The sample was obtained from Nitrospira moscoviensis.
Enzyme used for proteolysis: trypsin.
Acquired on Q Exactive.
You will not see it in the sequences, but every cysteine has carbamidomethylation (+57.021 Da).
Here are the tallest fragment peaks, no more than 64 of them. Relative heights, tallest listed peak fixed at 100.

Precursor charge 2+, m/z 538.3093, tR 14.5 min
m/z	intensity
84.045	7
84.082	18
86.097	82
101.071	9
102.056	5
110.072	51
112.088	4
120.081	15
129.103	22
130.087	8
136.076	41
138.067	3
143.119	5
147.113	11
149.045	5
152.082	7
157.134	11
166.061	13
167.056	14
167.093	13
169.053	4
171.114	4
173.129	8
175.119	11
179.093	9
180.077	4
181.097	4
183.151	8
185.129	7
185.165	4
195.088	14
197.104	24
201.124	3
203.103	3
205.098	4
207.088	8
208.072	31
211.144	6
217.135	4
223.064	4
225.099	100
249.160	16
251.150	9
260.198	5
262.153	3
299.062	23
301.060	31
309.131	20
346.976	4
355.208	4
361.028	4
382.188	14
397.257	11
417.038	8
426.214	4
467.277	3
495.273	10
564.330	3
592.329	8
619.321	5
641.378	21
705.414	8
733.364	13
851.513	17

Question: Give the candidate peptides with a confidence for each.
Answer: SHPLPFHLK
Confidence in the match: very high, 98%

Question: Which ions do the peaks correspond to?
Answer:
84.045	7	?
84.082	18	immonium K-NH3
86.097	82	immonium L/I
101.071	9	?
102.056	5	?
110.072	51	immonium H
112.088	4	?
120.081	15	immonium F
129.103	22	y1-H2O
130.087	8	y1-NH3
136.076	41	?
138.067	3	?
143.119	5	?
147.113	11	y1
149.045	5	?
152.082	7	?
157.134	11	?
166.061	13	?
167.056	14	?
167.093	13	?
169.053	4	?
171.114	4	?
173.129	8	?
175.119	11	?
179.093	9	?
180.077	4	?
181.097	4	?
183.151	8	internal-PL-CO
185.129	7	?
185.165	4	?
195.088	14	?
197.104	24	a2
201.124	3	?
203.103	3	?
205.098	4	?
207.088	8	b2-H2O
208.072	31	?
211.144	6	internal-PL
217.135	4	?
223.064	4	?
225.099	100	b2
249.160	16	?
251.150	9	internal-HL
260.198	5	y2
262.153	3	?
299.062	23	?
301.060	31	?
309.131	20	?
346.976	4	?
355.208	4	?
361.028	4	?
382.188	14	internal-PFH
397.257	11	y3
417.038	8	?
426.214	4	?
467.277	3	?
495.273	10	internal-LPFH
564.330	3	?
592.329	8	internal-PLPFH
619.321	5	?
641.378	21	y5
705.414	8	internal-PLPFHL
733.364	13	?
851.513	17	y7

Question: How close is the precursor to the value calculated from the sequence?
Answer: theoretical_mz=538.3060; error=+6.1 ppm.